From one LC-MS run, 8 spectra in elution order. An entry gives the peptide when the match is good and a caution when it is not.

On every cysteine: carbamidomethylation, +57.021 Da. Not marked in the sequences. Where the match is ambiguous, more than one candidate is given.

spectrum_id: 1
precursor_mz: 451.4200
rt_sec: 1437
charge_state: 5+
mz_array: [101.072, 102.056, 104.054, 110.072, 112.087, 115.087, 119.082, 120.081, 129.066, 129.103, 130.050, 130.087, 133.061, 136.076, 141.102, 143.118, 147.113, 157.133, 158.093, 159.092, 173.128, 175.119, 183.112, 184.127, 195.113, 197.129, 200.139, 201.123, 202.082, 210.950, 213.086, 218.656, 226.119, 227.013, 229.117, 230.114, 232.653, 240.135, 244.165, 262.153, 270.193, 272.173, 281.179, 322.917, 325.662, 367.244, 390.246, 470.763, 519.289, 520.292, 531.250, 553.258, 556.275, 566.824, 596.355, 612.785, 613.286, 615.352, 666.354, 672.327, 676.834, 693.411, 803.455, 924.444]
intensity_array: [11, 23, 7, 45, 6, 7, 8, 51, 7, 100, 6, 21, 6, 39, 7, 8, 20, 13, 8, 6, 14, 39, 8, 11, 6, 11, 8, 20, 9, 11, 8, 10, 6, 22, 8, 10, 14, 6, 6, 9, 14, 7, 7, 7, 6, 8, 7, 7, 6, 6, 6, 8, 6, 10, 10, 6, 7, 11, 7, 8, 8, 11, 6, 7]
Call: TQDQISN[Deamidated]IKYHEEFEKSR
Match confidence: 50%
Could also be: TQDQ[Deamidated]ISNIKYHEEFEKSR (40%); TQDQISNIKYHEEFEKSR isolated at M+1 (5%)
Observed mass: 2252.064 Da
Assigned peaks for the leading candidate: 120.081 (imm(F)); 110.072 (imm(H)); 175.119 (y_1); 136.076 (imm(Y)); 102.056 (imm(E)); 101.072 (imm(Q)); 230.114 (b_2); 262.153 (y_2); 213.086 (b_2-NH3); 676.834 (y_10 2+); 158.093 (y_1-NH3); 390.246 (y_3); 613.286 (y_9 2+ 13C); 666.354 (y_5); 924.444 (y_7); 112.087 (imm(R-NH3)); 531.250 (y_8 2+); 612.785 (y_9 2+); 519.289 (y_4)

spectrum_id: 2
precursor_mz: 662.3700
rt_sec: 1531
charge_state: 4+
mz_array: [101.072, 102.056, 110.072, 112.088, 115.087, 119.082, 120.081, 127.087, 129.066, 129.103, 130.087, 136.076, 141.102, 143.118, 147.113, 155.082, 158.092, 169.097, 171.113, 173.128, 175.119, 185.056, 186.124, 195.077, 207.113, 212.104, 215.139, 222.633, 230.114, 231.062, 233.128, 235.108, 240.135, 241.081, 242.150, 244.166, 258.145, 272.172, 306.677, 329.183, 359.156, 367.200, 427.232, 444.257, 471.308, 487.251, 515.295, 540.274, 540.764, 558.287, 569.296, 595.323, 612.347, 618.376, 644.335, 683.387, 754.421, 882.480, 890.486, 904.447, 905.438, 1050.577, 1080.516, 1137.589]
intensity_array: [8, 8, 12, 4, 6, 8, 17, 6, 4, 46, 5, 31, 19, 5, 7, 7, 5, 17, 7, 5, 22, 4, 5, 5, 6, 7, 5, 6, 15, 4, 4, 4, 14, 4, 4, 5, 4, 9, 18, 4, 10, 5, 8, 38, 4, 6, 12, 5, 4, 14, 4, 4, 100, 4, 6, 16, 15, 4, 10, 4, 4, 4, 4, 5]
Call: TQEKAPVKKINQEEVGLAAPAPTAR
Match confidence: 90%
Calculated monoisotopic mass: 2645.4501 Da | Observed mass: 2645.451 Da
Assigned peaks: 612.347 (y_6); 444.257 (y_4); 175.119 (y_1); 141.102 (int AP-CO); 306.677 (y_6 2+); 169.097 (int AP); 683.387 (y_7); 230.114 (b_2); 558.287 (b_5); 240.135 (int AAP); 515.295 (y_5); 890.486 (b_16 2+); 359.156 (b_3); 102.056 (imm(E)); 101.072 (imm(Q)); 427.232 (y_4-NH3); 171.113 (int GL); 212.104 (b_2-H2O); 222.633 (y_4 2+); 487.251 (b_4); 540.274 (b_5-H2O); 143.118 (int GL-CO); 158.092 (y_1-NH3); 367.200 (int PAPT); 329.183 (int EKA); 595.323 (y_6-NH3); 258.145 (int EK); 242.150 (int GLA); 112.088 (imm(R-NH3))

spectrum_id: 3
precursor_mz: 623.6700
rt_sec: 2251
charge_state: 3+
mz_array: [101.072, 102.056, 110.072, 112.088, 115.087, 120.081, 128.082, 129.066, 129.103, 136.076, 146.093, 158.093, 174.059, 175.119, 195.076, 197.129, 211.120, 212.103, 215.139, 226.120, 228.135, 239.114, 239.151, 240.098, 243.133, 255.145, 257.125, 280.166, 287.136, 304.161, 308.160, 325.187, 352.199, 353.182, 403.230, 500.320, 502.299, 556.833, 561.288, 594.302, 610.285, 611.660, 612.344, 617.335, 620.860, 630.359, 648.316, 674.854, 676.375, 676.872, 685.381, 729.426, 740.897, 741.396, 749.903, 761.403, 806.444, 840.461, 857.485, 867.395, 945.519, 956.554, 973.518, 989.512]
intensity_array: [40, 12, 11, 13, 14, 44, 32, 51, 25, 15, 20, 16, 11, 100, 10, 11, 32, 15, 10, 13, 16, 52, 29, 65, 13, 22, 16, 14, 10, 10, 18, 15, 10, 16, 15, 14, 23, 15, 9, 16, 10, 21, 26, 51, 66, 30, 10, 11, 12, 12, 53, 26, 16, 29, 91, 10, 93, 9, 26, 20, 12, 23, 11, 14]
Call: QQIEEQRVQVQVVER isolated at M+1
Match confidence: 90%
Calculated monoisotopic mass: 1866.9912 Da | Observed mass: 1867.988 Da (M+1 peak)
Assigned peaks: 175.119 (y_1); 806.444 (y_13 2+); 749.903 (y_12 2+); 620.860 (y_10 2+); 240.098 (b_2-NH3); 685.381 (y_11 2+); 239.114 (b_2-H2O); 617.335 (p-H2O 3+); 101.072 (a_1); 630.359 (y_5); 741.396 (y_12-NH3 2+); 612.344 (y_5-H2O); 729.426 (y_6); 857.485 (y_7); 956.554 (y_8); 502.299 (y_4); 257.125 (b_2); 740.897 (y_12-H2O 2+); 228.135 (int VQ); 158.093 (y_1-NH3); 353.182 (b_3-NH3); 403.230 (y_3); 556.833 (y_9 2+); 112.088 (imm(R-NH3)); 243.133 (int IE); 676.872 (y_11-NH3 2+); 102.056 (imm(E)); 676.375 (y_11-H2O 2+); 674.854 (b_11-H2O 2+); 352.199 (b_3-H2O); 304.161 (y_2); 215.139 (int IE-CO); 287.136 (y_2-NH3); 610.285 (b_5-H2O); 561.288 (b_9-H2O 2+); 840.461 (y_7-NH3)
Probably co-isolated: VRVELSTGMPR [z=2] - 648.316 (y_6); 761.403 (y_7); 973.518 (b_9); 989.512 (y_9)

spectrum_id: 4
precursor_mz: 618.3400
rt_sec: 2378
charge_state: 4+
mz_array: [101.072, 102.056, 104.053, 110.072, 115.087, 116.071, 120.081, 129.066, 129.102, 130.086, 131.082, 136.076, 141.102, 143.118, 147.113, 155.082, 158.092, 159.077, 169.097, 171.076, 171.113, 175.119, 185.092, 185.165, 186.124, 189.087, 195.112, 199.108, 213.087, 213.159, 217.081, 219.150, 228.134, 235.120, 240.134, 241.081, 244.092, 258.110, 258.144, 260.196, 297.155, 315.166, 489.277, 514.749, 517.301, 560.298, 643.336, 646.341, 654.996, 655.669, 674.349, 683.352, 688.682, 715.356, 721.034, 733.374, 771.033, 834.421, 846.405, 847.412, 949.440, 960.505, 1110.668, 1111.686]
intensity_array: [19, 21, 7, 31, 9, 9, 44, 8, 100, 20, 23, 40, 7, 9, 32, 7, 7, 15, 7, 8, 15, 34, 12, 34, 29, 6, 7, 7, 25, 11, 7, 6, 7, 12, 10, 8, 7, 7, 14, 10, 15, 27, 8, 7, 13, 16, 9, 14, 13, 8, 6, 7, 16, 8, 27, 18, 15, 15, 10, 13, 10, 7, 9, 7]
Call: GKEPPKKVFVGGLSPDTSEEQIK
Match confidence: 90%
Calculated monoisotopic mass: 2469.3115 Da | Observed mass: 2469.331 Da
Assigned peaks: 129.102 (y_1-H2O); 120.081 (imm(F)); 147.113 (y_1); 186.124 (b_2); 315.166 (b_3); 102.056 (imm(E)); 130.086 (y_1-NH3); 101.072 (imm(Q)); 733.374 (y_6); 834.421 (y_7); 297.155 (b_3-H2O); 646.341 (y_5); 258.144 (int GLS); 517.301 (y_4); 949.440 (y_8); 240.134 (int GLS-H2O); 260.196 (y_2); 1110.668 (b_10); 715.356 (y_6-H2O); 228.134 (int GGL); 514.749 (y_9-H2O 2+); 169.097 (b_2-NH3)

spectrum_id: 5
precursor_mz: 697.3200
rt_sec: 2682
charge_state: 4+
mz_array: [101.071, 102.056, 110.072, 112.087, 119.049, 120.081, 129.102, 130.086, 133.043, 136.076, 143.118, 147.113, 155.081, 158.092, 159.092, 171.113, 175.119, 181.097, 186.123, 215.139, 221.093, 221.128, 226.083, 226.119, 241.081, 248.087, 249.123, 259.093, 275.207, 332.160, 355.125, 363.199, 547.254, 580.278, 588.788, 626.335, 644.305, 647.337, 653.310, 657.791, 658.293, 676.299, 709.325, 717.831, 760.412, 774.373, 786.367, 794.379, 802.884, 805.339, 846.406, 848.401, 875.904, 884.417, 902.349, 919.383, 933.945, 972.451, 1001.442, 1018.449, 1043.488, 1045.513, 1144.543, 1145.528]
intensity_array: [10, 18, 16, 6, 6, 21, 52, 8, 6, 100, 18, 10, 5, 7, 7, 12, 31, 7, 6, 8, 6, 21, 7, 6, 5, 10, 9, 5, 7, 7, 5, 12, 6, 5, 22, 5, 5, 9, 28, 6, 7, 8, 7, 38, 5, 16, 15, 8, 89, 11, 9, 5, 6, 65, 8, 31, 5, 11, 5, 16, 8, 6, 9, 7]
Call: KMATDEENVYGLEENAQSRQESTR isolated at M+1
Match confidence: 90%
Calculated monoisotopic mass: 2784.2621 Da | Observed mass: 2785.251 Da (M+1 peak)
Assigned peaks: 136.076 (imm(Y)); 802.884 (y_14 2+); 884.417 (y_15 2+); 717.831 (y_12 2+); 175.119 (y_1); 919.383 (b_8); 653.310 (y_11 2+); 588.788 (y_10 2+); 143.118 (int GL-CO); 102.056 (imm(E)); 774.373 (y_13 2+); 1018.449 (b_9); 363.199 (y_3); 171.113 (int GL); 805.339 (b_7); 101.071 (imm(Q)); 846.406 (y_7-NH3); 902.349 (b_8-NH3); 676.299 (b_6); 794.379 (y_14-NH3 2+); 158.092 (y_1-NH3); 709.325 (y_12-NH3 2+); 221.093 (int YG); 547.254 (b_5); 875.904 (y_15-NH3 2+); 112.087 (imm(R-NH3)); 580.278 (y_10-NH3 2+); 241.081 (int EE-H2O); 933.945 (y_16 2+); 259.093 (int EE); 644.305 (y_11-H2O 2+)

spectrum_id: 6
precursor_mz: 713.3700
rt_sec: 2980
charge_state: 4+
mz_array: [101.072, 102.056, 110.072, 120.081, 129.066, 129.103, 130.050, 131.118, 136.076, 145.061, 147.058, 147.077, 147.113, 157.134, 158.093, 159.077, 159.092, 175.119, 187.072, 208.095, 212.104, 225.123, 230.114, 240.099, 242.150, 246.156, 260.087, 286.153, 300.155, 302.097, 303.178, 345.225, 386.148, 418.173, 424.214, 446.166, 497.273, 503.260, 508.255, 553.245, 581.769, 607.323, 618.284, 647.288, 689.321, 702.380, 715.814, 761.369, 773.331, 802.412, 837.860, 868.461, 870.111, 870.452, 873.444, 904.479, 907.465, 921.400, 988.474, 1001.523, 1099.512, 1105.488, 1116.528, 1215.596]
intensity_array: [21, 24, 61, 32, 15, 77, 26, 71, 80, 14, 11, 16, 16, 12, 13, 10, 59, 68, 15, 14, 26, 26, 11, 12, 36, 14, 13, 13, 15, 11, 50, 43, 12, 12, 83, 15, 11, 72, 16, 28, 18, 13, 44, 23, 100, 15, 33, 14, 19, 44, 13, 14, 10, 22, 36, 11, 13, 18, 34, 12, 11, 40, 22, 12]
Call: LQGEIAHVKKQCKN[Deamidated]VQDAIADAEQR
Match confidence: 50%
Could also be: LQGEIAHVKKQ[Deamidated]CKNVQDAIADAEQR (25%); LQGEIAHVKKQCKNVQDAIADAEQR isolated at M+1 (15%)
Observed mass: 2849.451 Da
Assigned peaks for the leading candidate: 689.321 (y_6); 503.260 (y_4); 175.119 (y_1); 110.072 (imm(H)); 303.178 (y_2); 802.412 (y_7); 618.284 (y_5); 873.444 (y_8); 242.150 (b_2); 988.474 (y_9); 225.123 (b_2-NH3); 102.056 (imm(E)); 1116.528 (y_10); 101.072 (imm(Q)); 300.155 (int GEI); 286.153 (y_2-NH3); 158.093 (y_1-NH3); 1215.596 (y_11); 1099.512 (y_10-NH3)

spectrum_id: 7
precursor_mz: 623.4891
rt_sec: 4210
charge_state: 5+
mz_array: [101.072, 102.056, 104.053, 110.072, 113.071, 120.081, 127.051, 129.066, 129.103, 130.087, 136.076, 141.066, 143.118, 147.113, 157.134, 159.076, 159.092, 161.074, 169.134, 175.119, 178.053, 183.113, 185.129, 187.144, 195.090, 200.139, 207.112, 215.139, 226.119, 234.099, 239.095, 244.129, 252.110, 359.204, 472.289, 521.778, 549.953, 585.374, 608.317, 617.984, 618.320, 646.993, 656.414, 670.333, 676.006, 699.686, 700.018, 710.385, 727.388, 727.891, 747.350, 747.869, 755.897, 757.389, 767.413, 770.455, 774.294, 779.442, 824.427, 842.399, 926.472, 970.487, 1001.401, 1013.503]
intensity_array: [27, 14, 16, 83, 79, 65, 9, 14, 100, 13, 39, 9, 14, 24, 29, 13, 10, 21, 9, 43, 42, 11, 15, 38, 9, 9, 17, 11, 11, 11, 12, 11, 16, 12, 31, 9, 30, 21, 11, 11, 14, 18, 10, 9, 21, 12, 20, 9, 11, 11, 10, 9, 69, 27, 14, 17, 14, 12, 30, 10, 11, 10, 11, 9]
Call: GMGGHGYGGAGDASSGFHGGHFVHMRGLPFR
Match confidence: 90%
Calculated monoisotopic mass: 3112.4045 Da | Observed mass: 3112.409 Da
Assigned peaks: 110.072 (imm(H)); 755.897 (y_13 2+); 120.081 (imm(F)); 175.119 (y_1); 136.076 (imm(Y)); 549.953 (y_14 3+); 824.427 (y_14 2+); 676.006 (y_18 3+); 161.074 (a_2); 700.018 (y_19 3+ 13C); 646.993 (y_17 3+); 104.053 (imm(M)); 252.110 (int GGH); 774.294 (b_9); 618.320 (y_16 3+ 13C); 699.686 (y_19 3+); 727.891 (y_12 2+ 13C); 926.472 (y_16 2+); 1001.401 (b_22 2+); 617.984 (y_16 3+); 727.388 (y_12 2+); 1013.503 (y_18 2+)

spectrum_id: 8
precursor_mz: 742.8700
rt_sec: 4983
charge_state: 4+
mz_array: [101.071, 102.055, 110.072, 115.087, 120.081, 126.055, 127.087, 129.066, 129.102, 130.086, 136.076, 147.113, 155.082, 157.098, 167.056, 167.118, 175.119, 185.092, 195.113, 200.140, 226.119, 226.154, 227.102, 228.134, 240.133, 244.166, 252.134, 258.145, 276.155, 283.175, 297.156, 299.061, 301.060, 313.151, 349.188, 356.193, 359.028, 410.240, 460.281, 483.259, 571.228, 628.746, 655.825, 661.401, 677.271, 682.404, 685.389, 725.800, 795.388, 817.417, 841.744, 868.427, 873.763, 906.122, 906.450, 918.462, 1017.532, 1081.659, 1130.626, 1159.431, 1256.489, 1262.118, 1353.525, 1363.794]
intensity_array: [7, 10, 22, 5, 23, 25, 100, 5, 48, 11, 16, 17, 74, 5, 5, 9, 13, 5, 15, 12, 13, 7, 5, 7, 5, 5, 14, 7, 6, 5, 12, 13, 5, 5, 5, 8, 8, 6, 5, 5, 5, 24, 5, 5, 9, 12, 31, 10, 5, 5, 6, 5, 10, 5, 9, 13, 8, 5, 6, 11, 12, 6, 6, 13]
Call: GPPPPPGDENREMDDPSVGPKIPQALEK isolated at M+1
Match confidence: 90%
Calculated monoisotopic mass: 2966.4444 Da | Observed mass: 2967.451 Da (M+1 peak)
Assigned peaks: 127.087 (a_2); 155.082 (b_2); 129.102 (y_1-H2O); 685.389 (y_6); 147.113 (y_1); 195.113 (int PP); 252.134 (b_3); 226.119 (int PQ); 918.462 (y_17-H2O 2+); 1363.794 (y_13); 682.404 (y_13 2+); 297.156 (int PQA); 130.086 (y_1-NH3); 873.763 (y_24 3+); 102.055 (imm(E)); 906.450 (y_25 3+ 13C); 167.118 (int PP-CO); 226.154 (int PK); 101.071 (imm(Q)); 258.145 (y_2-H2O); 276.155 (y_2); 410.240 (int IPQA); 283.175 (int GPK); 906.122 (y_25 3+); 185.092 (int PS); 460.281 (y_4); 157.098 (int VG); 349.188 (b_4)

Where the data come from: Taxon: Homo sapiens. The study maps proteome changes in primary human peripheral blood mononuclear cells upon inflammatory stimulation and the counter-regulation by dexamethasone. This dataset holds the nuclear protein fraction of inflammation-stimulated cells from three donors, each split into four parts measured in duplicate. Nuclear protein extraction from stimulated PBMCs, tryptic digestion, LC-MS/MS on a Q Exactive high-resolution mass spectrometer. Sample details: material: peripheral blood mononuclear cells; treatment: inflammatory stimulation; extract: nuclear proteins; method: Q Exactive LC-MS/MS. Digestion protease: trypsin. Fragmentation mode: HCD.